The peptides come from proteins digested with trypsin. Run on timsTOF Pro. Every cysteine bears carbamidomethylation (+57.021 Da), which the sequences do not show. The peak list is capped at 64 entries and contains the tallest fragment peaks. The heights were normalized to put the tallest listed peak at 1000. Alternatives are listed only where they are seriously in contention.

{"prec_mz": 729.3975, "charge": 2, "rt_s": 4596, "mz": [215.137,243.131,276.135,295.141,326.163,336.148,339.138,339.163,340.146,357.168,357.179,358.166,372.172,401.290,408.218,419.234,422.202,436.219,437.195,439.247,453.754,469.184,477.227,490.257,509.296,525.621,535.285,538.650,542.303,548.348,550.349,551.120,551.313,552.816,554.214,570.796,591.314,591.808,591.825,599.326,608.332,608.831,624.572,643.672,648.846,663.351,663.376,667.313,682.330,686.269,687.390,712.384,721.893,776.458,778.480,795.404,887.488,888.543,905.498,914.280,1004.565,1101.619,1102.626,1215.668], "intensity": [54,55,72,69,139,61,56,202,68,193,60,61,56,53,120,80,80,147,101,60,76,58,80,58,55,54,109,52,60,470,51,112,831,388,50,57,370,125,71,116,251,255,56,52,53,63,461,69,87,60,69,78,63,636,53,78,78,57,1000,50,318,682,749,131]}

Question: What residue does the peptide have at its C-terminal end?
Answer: Arginine, symbol R.

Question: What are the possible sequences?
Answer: ELNPVELDFLLR
Conf.: very strong

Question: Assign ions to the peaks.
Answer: y3 +LLR at 401.290; y4 +F at 548.348; y5 +D at 663.376; y6 +L at 776.458; y7 +E at 905.498; y8 +V at 1004.565; y9 +P at 1101.619; y9^2 at 551.313; y10 +N at 1215.668; y10^2 at 608.332; b2 +EL at 243.131; b3 +N at 357.179; b6 +PVE at 682.330; b7 +L at 795.404; y7-18 at 887.488; y9-18^2 at 542.303; y10-18^2 at 599.326; b3-18 at 339.163; b3-17 at 340.146; b4-18 at 436.219; b4-17 at 437.195; b5-18 at 535.285; a2 at 215.137; int. PVEL at 439.247; y10^2 isotope at 608.831; y9 isotope at 1102.626

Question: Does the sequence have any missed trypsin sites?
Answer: No missed cleavages.

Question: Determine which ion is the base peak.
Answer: Identity of m/z 905.498: y7 - the last 7 residues (ELDFLLR), charge 1+.

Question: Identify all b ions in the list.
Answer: b2, b3, b6 and b7.

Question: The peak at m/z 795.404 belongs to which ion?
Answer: For m/z 795.404, the assignment is b7: the first 7 residues (ELNPVEL), charge 1+.